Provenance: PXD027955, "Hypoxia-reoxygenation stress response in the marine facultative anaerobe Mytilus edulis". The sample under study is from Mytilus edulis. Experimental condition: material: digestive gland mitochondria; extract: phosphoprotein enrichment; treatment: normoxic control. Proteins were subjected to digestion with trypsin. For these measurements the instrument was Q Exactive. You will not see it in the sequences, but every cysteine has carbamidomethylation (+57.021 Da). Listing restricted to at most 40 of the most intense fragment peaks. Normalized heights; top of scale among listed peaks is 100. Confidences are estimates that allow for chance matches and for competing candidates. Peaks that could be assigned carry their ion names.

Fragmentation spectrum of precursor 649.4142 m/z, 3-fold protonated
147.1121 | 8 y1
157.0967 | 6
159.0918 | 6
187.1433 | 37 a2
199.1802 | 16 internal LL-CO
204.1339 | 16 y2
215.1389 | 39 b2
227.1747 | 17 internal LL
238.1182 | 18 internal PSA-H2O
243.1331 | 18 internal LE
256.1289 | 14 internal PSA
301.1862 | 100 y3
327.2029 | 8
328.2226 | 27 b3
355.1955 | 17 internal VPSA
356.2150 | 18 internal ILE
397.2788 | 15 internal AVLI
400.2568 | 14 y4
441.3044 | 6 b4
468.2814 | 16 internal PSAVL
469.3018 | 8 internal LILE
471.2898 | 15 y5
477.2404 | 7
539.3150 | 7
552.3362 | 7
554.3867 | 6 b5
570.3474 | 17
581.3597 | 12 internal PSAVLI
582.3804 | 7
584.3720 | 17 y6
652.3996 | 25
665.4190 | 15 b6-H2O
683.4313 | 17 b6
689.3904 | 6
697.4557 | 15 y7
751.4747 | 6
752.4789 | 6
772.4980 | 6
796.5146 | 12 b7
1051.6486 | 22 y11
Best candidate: TLLILELVPSAVLIAVPGK
Probability: 99%
Mods: none
Precursor error: -1.0 ppm
Explained intensity: 82%
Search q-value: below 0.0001
Protein match: UBX domain-containing protein 4 (MEDL_57082, A0A8S3UFM2)
Residues: 80-98
Organism: Mytilus edulis
Precursor neutral mass: 1945.221 Da